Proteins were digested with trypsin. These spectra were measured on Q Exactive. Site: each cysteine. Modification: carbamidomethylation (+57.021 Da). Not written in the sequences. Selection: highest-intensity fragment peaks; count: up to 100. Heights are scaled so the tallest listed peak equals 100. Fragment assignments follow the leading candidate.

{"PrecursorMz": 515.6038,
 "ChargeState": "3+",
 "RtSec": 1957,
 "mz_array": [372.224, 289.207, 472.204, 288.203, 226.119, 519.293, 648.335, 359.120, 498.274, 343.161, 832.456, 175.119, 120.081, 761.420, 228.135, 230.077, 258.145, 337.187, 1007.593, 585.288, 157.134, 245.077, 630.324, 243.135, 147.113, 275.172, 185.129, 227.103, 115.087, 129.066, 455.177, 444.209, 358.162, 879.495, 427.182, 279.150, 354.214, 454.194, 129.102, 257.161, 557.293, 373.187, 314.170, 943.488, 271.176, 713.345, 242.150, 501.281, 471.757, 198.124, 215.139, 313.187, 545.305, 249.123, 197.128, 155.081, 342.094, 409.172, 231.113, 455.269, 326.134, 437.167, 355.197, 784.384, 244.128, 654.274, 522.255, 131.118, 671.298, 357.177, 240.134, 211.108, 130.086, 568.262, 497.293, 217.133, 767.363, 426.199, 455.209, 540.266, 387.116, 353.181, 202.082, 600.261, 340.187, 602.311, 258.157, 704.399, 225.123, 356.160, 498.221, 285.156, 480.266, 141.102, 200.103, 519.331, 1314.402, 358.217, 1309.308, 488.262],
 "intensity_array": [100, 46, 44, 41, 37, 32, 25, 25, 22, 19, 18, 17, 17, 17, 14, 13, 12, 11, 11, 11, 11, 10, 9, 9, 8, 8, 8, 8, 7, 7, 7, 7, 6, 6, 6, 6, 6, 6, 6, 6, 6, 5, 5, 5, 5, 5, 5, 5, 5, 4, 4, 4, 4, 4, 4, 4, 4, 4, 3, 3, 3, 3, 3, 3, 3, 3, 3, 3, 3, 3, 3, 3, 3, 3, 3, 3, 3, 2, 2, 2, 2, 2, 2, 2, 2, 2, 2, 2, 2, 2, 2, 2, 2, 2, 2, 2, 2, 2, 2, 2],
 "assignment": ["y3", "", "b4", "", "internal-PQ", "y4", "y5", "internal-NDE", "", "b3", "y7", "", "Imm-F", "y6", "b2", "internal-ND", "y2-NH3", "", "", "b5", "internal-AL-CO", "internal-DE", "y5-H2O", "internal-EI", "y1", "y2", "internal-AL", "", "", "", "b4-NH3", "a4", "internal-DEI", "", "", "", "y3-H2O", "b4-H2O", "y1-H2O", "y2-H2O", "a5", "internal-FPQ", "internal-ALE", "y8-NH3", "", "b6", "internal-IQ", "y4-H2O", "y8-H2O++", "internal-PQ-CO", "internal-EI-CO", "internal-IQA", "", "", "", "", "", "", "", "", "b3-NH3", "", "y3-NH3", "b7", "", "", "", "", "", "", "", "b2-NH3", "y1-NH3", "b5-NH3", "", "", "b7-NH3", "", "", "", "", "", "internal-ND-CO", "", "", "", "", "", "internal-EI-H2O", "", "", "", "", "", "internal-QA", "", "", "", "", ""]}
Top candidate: INDEIQALEFPQK
How sure: 99%
Formula: C69H109N17O23
Monoisotopic mass: 1543.7882 Da
Error: +0.9 ppm
Matched intensity: 66%
Observed mass: 1543.790 Da